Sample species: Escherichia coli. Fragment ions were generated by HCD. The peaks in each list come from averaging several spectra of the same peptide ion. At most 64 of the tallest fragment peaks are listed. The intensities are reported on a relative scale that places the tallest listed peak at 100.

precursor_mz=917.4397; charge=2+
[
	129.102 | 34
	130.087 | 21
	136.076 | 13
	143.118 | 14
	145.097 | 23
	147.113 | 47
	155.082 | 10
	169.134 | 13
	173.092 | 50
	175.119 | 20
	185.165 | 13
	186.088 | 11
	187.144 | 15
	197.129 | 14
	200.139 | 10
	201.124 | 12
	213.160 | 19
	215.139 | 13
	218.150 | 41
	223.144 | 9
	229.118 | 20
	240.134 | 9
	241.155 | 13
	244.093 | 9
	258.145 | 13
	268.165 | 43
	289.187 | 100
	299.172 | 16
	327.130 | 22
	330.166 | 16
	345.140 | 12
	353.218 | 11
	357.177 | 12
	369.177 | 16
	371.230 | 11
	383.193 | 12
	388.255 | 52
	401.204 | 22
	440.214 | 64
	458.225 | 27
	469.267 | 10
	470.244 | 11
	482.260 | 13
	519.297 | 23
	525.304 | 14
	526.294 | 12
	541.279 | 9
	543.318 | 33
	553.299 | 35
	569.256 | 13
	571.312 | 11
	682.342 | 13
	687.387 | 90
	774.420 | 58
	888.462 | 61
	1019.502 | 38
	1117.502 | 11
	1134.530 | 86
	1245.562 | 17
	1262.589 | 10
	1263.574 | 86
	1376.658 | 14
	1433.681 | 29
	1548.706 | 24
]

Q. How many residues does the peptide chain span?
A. A total of 18 residues.

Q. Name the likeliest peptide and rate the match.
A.
  ATIDGLEN(deam)MNSPAMVAAK: 99%

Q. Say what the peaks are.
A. {"y1": 147.113, "y2": 218.150, "y3": 289.187, "y4": 388.255, "y5": 519.297, "y7": 687.387, "y8": 774.420, "y9": 888.462, "y10": 1019.502, "y11": 1134.530, "y12": 1263.574, "y13": 1376.658, "y14": 1433.681, "y15": 1548.706, "b2": 173.092, "b4": 401.204, "b5": 458.225, "b6": 571.312, "y1-H2O": 129.102, "y1-NH3": 130.087, "y2-H2O": 200.139, "y2-NH3": 201.124, "y4-NH3": 371.230, "y11-NH3": 1117.502, "y12-H2O": 1245.562, "b2-H2O": 155.082, "b3-H2O": 268.165, "b4-H2O": 383.193, "b5-H2O": 440.214, "b6-H2O": 553.299, "b7-H2O": 682.342, "a2": 145.097, "a6": 543.318, "int. TI-CO": 187.144, "int. TI-H2O": 197.129, "int. TI": 215.139, "int. ID": 229.118, "int. TID": 330.166, "int. PAMVA": 470.244, "int. PAMVAA": 541.279}

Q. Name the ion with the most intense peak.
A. The identity of the m/z 289.187 peak is y3: the last 3 residues (AAK), charge 1+.

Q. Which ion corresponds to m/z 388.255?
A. m/z 388.255, ion y4, the last 4 residues (VAAK), charge 1+.

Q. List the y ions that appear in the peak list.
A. y1, y2, y3, y4, y5, y7, y8, y9, y10, y11, y12, y13, y14 and y15.